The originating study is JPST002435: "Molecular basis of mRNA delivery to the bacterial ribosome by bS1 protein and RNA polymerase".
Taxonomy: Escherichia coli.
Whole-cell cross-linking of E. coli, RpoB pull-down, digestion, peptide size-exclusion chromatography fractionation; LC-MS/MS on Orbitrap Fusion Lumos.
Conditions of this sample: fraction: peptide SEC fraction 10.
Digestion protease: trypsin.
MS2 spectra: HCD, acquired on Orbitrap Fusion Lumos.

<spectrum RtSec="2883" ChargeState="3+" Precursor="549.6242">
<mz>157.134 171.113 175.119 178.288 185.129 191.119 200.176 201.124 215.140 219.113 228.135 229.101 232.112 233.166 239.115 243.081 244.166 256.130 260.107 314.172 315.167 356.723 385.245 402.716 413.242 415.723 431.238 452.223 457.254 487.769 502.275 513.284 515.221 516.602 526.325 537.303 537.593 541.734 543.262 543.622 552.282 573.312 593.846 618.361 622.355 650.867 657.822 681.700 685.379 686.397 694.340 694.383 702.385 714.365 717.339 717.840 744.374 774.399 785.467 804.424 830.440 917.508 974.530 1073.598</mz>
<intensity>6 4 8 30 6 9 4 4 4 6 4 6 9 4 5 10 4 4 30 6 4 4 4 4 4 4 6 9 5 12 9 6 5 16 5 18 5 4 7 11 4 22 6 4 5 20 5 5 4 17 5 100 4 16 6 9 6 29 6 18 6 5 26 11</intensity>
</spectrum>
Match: VC[+57.0215]SGGIVGLGETVKDR [secure, 99%]
Modified residues: carbamidomethylation on C2
Chemical formula: C68H119N21O24S
Error: +3.0 ppm
Matched intensity: 55%
Cleavages seen: 11 of 15
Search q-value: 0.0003
Protein match: Biotin synthase (bioB, Q8X825)
Organism: Escherichia coli
Peak annotations:
y14++ 694.383
b2 260.107
y15++ 774.399
y9 974.530
y13++ 650.867
y10++ 537.303
y7 804.424
y15+++ 516.602
y9++ 487.769
parent-H2O+++ 543.622
y10 1073.598
a2 232.112
y1 175.119
y11++ 593.846
y12++ 622.355
y8 917.508
internal GGI 228.135
internal SGGI 315.167
internal GI 171.113
y5 618.361
internal TV 201.124
y14-H2O++ 685.379
y7++ 402.716